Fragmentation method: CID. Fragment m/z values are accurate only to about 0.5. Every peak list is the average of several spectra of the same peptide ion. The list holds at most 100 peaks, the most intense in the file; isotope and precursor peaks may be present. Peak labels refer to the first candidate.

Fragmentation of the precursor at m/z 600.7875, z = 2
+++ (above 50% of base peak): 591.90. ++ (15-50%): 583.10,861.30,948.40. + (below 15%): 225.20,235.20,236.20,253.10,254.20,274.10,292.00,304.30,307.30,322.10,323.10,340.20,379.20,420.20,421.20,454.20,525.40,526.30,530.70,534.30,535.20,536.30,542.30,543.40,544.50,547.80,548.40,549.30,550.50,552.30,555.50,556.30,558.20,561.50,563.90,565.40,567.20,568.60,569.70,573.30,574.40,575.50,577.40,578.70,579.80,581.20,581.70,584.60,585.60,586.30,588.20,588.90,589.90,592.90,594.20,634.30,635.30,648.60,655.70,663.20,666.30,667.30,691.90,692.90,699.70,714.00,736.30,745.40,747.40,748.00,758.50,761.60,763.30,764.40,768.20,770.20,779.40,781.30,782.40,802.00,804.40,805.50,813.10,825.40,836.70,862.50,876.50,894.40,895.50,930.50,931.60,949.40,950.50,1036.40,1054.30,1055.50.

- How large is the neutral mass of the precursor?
  The neutral mass is 1199.560 Da, from (m/z − 1.00728) × 2.

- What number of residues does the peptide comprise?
  The peptide has 11 residues.

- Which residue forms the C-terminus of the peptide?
  Lysine, i.e. K.

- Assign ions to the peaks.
  420.20: y3 +IC[+57.0215]K
535.20: y4 +D
634.30: y5 +V
804.40: y7 +GI
861.30: y8 +G
948.40: y9 +S
543.40: y10++ +H
253.10: b2 +DH
340.20: b3 +S
567.20: b6 +GGI
666.30: b7 +V
781.30: b8 +D
894.40: b9 +I
1054.30: b10 +C[+57.0215]
322.10: b3-H2O
763.30: b8-H2O
591.90: parent-H2O++
421.20: y3 13C
536.30: y4 13C
635.30: y5 13C
667.30: b7 13C
764.40: b8-H2O 13C
782.40: b8 13C
805.50: y7 13C
895.50: b9 13C
949.40: y9 13C
1055.50: b10 13C

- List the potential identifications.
  DHSGGIVDIC[+57.0215]K
Probability correct: 0.99

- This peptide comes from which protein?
  Endoribonuclease LACTB2 (Lactb2, Q561R9), residues 81 to 91.

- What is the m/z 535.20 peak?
  The peak at m/z 535.20 belongs to y4, i.e. the last 4 residues (DICK), charge 1+.

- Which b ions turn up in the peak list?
  b2, b3, b6, b7, b8, b9 and b10.